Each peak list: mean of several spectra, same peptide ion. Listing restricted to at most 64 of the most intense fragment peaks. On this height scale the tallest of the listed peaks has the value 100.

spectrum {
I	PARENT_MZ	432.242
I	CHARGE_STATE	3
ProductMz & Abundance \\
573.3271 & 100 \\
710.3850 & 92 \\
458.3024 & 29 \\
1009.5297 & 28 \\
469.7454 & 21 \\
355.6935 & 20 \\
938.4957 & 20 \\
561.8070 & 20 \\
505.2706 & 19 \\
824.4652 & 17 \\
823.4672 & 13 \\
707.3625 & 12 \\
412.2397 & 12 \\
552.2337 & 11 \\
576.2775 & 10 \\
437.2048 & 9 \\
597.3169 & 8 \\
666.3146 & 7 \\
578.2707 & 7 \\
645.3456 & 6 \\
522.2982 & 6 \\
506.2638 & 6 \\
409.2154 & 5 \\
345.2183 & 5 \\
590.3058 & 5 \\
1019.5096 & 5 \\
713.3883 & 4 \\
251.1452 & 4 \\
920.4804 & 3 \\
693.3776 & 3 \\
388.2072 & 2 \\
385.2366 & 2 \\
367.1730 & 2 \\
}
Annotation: 345.2183 = y_3+ +LGR; 458.3024 = y_4+ +L; 573.3271 = y_5+ +D; 710.3850 = y_6+ +H; 355.6935 = y_6++; 823.4672 = y_7+ +L; 412.2397 = y_7++; 938.4957 = y_8+ +D; 469.7454 = y_8++; 1009.5297 = y_9+ +A; 505.2706 = y_9++; 561.8070 = y_10++ +L; 597.3169 = y_11++ +A; 920.4804 = y_8-H2O+; 251.1452 = int. LH; 437.2048 = int. ADLH
Candidate: TALADLHDLLGR (0.99)
Mods: none

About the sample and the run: Origin (species): Zea mays. The technique used to fragment the peptides was CID.